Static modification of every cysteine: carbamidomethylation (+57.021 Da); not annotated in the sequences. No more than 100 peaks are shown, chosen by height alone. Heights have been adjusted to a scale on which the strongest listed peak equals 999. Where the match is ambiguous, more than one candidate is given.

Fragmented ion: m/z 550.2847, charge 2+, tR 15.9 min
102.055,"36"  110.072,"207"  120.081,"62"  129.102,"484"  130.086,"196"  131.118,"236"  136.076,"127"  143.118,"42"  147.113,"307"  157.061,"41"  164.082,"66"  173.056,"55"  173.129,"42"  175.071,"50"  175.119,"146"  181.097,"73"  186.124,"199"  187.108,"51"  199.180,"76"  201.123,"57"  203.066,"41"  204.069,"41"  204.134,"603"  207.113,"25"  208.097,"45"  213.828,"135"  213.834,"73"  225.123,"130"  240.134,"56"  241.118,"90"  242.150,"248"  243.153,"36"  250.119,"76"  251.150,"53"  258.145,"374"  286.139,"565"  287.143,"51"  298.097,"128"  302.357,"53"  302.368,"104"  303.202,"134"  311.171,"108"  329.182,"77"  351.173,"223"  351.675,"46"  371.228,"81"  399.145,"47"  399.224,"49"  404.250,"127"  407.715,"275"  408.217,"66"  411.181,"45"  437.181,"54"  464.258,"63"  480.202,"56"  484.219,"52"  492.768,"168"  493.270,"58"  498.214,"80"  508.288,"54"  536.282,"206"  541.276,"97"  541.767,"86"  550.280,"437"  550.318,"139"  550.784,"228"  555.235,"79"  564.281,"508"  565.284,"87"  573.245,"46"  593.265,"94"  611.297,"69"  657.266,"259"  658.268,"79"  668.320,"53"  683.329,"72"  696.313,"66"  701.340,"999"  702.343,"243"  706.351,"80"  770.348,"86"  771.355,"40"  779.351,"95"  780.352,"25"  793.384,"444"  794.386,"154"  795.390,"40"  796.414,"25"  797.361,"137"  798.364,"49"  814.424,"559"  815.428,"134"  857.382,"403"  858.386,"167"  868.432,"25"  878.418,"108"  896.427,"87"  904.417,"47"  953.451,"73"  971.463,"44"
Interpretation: N(+0.98)GIIHCTVGK (99%)
Formula: C46H78N14O15S; Mass error: +5.1 ppm; Matched intensity: 66%; Bond coverage: 9 of 9; Protein's organism: Legionella pneumophila; Observed mass: 1098.555 Da
Assigned peaks: Imm-H = 110.07, y1-H2O = 129.10, y1-NH3 = 130.09, y1 = 147.11, b2 = 173.06, int. TV-CO = 173.13, y2-H2O = 186.12, y2-NH3 = 187.11, int. TV = 201.12, y2 = 204.13, int. IH = 251.15, a3 = 258.15, b3 = 286.14, b3 iso1 = 287.14, int. HC = 298.10, y3 = 303.20, y6++ = 351.17, y6++ iso1 = 351.68, a4 = 371.23, int. HCT = 399.15, b4 = 399.22, y4 = 404.25, y7++ = 407.72, y7++ iso1 = 408.22, int. IHC = 411.18, y8++ = 464.26, y9++ = 492.77, y9++ iso1 = 493.27, int. HCTV = 498.21, a5 = 508.29, b5 = 536.28, precursor-H2O++ = 541.28, precursor-NH3++ = 541.77, precursor++ = 550.28, precursor++ iso1 = 550.78, y5 = 564.28, y5 iso1 = 565.28, a6 = 668.32, y6-H2O = 683.33, b6 = 696.31, y6 = 701.34, y6 iso1 = 702.34, b7-H2O = 779.35, b7-H2O iso1 = 780.35, y7-H2O = 796.41, b7 = 797.36, b7 iso1 = 798.36, y7 = 814.42, y7 iso1 = 815.43, a8 = 868.43, b8-H2O = 878.42, b8 = 896.43, b9 = 953.45

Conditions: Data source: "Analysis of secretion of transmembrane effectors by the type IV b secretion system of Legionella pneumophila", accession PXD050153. Origin (species): Legionella pneumophila. The proteins underwent trypsin digestion. Note that the data were acquired on Q Exactive with HCD fragmentation.